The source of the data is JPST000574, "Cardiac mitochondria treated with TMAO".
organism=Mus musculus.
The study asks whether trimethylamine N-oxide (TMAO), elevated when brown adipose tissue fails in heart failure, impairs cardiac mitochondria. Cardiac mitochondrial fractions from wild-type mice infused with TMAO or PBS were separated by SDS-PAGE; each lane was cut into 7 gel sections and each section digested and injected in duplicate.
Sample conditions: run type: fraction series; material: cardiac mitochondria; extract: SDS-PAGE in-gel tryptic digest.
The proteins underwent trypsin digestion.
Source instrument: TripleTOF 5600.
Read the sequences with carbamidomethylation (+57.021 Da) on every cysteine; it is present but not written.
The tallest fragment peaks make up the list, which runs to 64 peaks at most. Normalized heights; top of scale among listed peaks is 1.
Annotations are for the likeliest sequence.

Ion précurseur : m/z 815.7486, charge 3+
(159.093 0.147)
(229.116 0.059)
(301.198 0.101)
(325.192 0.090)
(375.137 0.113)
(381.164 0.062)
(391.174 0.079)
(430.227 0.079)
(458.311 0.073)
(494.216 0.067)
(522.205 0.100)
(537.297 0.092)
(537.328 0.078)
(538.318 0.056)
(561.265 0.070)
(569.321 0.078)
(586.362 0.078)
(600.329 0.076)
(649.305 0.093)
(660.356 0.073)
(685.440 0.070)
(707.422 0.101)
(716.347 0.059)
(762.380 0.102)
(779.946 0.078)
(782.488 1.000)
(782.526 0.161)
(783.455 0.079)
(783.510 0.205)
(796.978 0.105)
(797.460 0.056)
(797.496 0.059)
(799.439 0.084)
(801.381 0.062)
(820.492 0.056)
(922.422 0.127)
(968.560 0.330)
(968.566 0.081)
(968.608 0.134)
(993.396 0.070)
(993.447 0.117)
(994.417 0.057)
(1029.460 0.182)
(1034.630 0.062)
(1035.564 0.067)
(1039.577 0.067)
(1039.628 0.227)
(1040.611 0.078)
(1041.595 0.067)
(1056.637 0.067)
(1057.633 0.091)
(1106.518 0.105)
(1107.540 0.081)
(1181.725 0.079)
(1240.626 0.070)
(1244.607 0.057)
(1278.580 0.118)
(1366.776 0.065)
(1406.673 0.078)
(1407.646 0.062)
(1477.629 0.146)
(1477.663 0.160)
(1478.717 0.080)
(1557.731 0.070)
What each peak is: 458.311 (y4+) | 586.362 (y5+) | 685.440 (y6+) | 782.488 (y7+) | 968.566 (y8+) | 1039.628 (y9+) | 649.305 (b6+) | 762.380 (b7+) | 922.422 (b8+) | 993.447 (b9+) | 1106.518 (b10+) | 1278.580 (b12+) | 1406.673 (b14+) | 1477.663 (b15+) | 569.321 (y5-NH3+) | 325.192 (internal PVQ) | 159.093 (imm W) | 1107.540 (b10+ 13C)
Proposed sequence: (pyro)-QIEGHTICALGDGAAWPVQGLIR [firm, 99%]
Modified residues: cyclisation to pyroglutamate on the N-terminus | Elemental formula: C108H169N31O32S | Bond coverage: 12 of 22 | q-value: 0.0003 | Protein: NADH dehydrogenase [ubiquinone] flavoprotein 1, mitochondrial (Ndufv1, Q91YT0) | Order not shown by the fragments: Q1-T6, G11-D12, G13-A14, G20-R23